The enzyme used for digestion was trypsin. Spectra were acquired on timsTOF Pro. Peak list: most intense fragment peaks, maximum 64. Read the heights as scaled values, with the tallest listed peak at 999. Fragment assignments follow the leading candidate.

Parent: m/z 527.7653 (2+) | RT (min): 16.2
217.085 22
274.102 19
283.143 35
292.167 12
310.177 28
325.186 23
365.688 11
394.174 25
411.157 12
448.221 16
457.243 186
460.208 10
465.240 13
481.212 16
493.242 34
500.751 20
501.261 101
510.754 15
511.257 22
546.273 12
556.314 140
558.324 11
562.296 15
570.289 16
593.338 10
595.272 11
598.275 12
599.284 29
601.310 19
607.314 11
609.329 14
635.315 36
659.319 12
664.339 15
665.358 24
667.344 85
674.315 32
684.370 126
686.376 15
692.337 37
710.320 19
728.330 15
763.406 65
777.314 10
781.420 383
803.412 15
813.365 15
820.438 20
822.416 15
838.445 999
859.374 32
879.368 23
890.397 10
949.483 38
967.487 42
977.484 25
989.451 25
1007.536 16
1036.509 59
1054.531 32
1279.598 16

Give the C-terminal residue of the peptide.
Lysine [K].

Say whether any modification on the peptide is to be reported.
No, nothing to report.

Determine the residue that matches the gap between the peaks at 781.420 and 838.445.
A residue mass of 57.021, that of glycine (G), matches the observed gap of 57.025.

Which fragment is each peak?
310.177 = y2 +YK | 457.243 = y3 +F | 556.314 = y4 +V | 684.370 = y5 +Q | 781.420 = y6 +P | 838.445 = y7 +G | 967.487 = y8 +E | 217.085 = b2 +SE | 274.102 = b3 +G | 598.275 = b6 +PQV | 292.167 = y2-H2O | 667.344 = y5-NH3 | 949.483 = y8-H2O | 481.212 = b5-H2O | 728.330 = b7-NH3 | 890.397 = b8-H2O | 570.289 = a6 | 325.186 = int. PQV | 635.315 = int. PQVFY

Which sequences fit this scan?
SEGPQVFYK 99%

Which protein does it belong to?
Mitochondrial thiamine pyrophosphate carrier (SLC25A19, Q9HC21, Homo sapiens), residues 168 to 176.

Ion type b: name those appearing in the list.
b2, b3 and b6.

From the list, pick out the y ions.
y2, y3, y4, y5, y6, y7 and y8.